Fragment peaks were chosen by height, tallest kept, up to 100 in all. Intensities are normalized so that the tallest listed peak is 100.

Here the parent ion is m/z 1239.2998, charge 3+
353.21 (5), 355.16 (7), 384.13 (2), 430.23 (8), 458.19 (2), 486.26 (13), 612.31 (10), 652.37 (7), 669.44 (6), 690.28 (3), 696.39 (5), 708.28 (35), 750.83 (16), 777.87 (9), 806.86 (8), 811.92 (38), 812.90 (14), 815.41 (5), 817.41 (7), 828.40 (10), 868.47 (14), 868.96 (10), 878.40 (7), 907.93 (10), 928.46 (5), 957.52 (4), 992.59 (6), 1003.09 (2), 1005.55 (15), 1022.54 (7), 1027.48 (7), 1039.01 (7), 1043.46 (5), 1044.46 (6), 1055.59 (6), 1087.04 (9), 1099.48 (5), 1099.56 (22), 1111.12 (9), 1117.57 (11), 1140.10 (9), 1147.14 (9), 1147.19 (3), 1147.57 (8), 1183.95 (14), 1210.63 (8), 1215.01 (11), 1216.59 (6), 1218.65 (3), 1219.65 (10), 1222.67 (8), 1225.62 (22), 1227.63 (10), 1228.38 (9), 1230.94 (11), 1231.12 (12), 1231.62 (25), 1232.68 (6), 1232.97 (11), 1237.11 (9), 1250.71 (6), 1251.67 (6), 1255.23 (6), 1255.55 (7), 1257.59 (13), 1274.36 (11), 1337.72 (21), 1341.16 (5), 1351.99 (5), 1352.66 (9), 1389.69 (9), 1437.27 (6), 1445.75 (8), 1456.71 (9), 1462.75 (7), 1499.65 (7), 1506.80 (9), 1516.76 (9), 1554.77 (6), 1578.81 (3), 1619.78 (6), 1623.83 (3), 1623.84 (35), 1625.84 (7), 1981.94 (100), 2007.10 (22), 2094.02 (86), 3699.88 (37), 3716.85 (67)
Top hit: AGEEASYGLYDVNGALVTGILPSTSPLIVTDFFGNK, probability 0.90
PTMs: none; Elemental formula: C169H259N39O55; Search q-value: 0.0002; From protein: Iron complex outermembrane recepter protein (SAMN05444388_101451, A0A1M5GK54); Protein positions: 498-533; Organism: Flavobacterium johnsoniae; Order not fixed by the main ion series: A1-A5, S6-Y7, G8-L9, Y10-V12, N13-V17, T18-I20, P22-T24, P26-V29, T30-D31, F32-K36
Labelled peaks: b5 at 458.19 | y5 at 612.31 | b7-H2O at 690.28 | b7 at 708.28 | y15++ at 811.92 | y7 at 828.40 | y16++ at 868.47 | b9 at 878.40 | y9-H2O at 1022.54 | y24-NH3++ at 1222.67 | y11-H2O at 1232.68 | y11 at 1250.71 | b12 at 1255.55 | y12 at 1337.72 | y19 at 2007.10 | b21 at 2094.02

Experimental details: Sample: Flavobacterium johnsoniae. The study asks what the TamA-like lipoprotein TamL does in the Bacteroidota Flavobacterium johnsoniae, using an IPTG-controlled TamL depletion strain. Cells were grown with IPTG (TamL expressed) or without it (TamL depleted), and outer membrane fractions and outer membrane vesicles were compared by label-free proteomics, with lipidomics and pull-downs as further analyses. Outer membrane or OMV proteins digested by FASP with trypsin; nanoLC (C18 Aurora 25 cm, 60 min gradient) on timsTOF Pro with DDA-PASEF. The protease here was trypsin. What were the spectra measured on? timsTOF Pro.